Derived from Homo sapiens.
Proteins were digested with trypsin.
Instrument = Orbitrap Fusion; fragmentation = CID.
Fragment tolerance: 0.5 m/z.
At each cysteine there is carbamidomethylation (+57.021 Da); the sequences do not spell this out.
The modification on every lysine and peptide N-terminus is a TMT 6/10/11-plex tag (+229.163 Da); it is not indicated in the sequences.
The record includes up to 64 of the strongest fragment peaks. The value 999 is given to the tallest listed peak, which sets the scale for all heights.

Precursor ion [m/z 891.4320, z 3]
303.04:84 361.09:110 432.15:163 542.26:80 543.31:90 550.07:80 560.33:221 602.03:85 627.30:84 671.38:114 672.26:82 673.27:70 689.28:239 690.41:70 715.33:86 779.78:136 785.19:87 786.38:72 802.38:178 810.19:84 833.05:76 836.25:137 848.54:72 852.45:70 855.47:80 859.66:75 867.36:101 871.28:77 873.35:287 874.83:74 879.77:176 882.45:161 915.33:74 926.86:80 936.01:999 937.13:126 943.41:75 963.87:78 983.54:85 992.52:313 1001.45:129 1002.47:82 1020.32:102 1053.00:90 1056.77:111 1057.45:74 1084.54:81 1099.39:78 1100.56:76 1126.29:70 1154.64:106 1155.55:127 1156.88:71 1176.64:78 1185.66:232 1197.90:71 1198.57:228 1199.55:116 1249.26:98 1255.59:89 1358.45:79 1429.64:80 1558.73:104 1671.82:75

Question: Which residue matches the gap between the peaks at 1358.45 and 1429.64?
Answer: The spacing of 71.19 matches alanine (A), whose residue mass is 71.04.

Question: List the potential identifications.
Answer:
  FQDTSQYVCAELQALEQEQR	secure, 99%

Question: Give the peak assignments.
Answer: 303.04 = y2 | 432.15 = y3 | 542.26 = y4-H2O | 560.33 = y4 | 689.28 = y5 | 690.41 = y5 13C | 715.33 = b10++ | 779.78 = b11++ | 802.38 = y6 | 836.25 = b12++ | 855.47 = y7-H2O | 873.35 = y7 | 926.86 = b14-H2O++ | 936.01 = b14++ | 983.54 = b15-H2O++ or y8-H2O | 992.52 = b15++ | 1001.45 = y8 | 1002.47 = y8 13C | 1056.77 = b16++ | 1084.54 = y18++ | 1099.39 = b7 | 1176.64 = b18-H2O++ | 1185.66 = b18++ | 1198.57 = b8 | 1199.55 = b8 13C | 1358.45 = b9 | 1429.64 = b10 | 1558.73 = b11 | 1671.82 = b12

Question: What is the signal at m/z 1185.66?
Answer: m/z 1185.66 is assigned as b18++, that is, the first 18 residues (FQDTSQYVCAELQALEQE), charge 2+.